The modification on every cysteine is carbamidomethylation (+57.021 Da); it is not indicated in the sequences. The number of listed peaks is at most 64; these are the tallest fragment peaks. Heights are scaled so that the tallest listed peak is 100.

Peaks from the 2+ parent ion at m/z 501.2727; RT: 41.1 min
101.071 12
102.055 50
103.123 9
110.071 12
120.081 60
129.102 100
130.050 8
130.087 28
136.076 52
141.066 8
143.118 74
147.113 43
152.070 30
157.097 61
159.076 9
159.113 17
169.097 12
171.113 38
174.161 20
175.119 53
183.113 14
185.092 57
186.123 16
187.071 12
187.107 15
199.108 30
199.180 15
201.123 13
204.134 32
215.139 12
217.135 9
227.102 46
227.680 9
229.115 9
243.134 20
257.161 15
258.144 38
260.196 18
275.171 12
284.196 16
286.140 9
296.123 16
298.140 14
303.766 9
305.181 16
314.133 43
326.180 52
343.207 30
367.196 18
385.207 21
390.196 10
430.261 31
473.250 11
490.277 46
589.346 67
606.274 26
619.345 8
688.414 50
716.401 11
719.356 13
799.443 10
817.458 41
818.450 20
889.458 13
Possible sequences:
* SPEVVFPAR (prob. 0.99)
Modifications: none
Monoisotopic mass: 1000.5342 Da
Mass error: -3.3 ppm
Backbone bonds with an ion: 6 of 8
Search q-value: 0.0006
Protein match: Small ribosomal subunit protein uS9m (mRpS9, Q8SXF0)
Location: 126-134
Taxon: Drosophila melanogaster
Fragment annotation: 175.119 y1 | 343.207 y3 | 490.277 y4 | 589.346 y5 | 688.414 y6 | 817.458 y7 | 185.092 b2 | 314.133 b3 | 326.180 y3-NH3 | 473.250 y4-NH3 | 799.443 y7-H2O | 296.123 b3-H2O | 157.097 a2 | 286.140 a3 | 102.055 Imm-E | 120.081 Imm-F

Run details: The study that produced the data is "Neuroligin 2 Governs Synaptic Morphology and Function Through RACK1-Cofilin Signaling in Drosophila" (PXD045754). Taxonomy: Drosophila melanogaster. Sample conditions: extract: affinity pull-down. enzyme=trypsin. Acquired on Q Exactive with HCD.